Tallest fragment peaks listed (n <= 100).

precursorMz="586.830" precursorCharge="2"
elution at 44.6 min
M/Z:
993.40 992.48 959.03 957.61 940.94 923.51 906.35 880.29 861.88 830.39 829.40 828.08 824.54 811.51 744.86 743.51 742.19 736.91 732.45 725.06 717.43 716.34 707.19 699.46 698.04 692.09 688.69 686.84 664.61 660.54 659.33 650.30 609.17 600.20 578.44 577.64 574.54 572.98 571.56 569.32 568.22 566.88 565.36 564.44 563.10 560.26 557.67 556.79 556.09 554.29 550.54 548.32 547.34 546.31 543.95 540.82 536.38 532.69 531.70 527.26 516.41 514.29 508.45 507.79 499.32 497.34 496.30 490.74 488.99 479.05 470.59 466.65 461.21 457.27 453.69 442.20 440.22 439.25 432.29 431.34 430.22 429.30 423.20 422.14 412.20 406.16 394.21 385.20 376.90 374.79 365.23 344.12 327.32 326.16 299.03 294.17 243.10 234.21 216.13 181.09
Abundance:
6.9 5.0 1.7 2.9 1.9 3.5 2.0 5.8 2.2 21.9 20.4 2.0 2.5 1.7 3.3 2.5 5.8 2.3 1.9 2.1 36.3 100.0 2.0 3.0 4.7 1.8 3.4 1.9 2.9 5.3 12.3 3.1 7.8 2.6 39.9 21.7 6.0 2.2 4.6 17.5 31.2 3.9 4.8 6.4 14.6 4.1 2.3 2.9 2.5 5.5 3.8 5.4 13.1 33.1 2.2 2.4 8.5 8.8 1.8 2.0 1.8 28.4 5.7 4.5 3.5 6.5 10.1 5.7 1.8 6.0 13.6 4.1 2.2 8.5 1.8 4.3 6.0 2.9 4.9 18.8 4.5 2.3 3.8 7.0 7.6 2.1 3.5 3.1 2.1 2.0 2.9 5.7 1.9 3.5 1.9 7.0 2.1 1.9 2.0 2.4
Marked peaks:
181.09	y1 +R[Label:13C(6)]
294.17	y2 +L
431.34	y3 +H
546.31	y4 +D
659.33	y5 +L
716.34	y6 +G
829.40	y7 +L
957.61	y8 +Q
536.38	y10^2 +GG
216.13	b3 +TGG
344.12	b4 +Q
457.27	b5 +L
514.29	b6 +G
992.48	b10
811.51	y7-18
326.16	b4-18
439.25	b5-18
496.30	b6-18
577.64	precursor-18^2
432.29	y3 iso1
547.34	y4 iso1
717.43	y6 iso1
Best match: TGGQLGLDHLR[Label:13C(6)] (prob. 99%)
Elemental formula: C43[13C]6H83N17O16; Explained intensity: 47%; Backbone bonds with an ion: 9 of 10; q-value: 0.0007; Protein match: Rab3 GTPase-activating protein catalytic subunit (Rab3gap1, Q80UJ7); Organism: Mus musculus; Observed mass: 1171.645 Da

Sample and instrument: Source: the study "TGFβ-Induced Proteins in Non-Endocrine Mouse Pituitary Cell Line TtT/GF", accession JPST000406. The sample material stems from Mus musculus. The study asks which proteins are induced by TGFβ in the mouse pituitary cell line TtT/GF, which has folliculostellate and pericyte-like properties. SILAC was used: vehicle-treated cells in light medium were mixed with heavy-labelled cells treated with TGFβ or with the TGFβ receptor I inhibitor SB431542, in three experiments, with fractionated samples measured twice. Experimental condition: strain: TtT/GF; material: cultured cells; silac mix: vehicle (light) and SB431542 TGFβ receptor I inhibitor (heavy); fraction: fraction 14. Enzyme: trypsin. The spectra were recorded on LTQ Orbitrap. Low-resolution MS/MS; allow 0.5 m/z on fragment masses.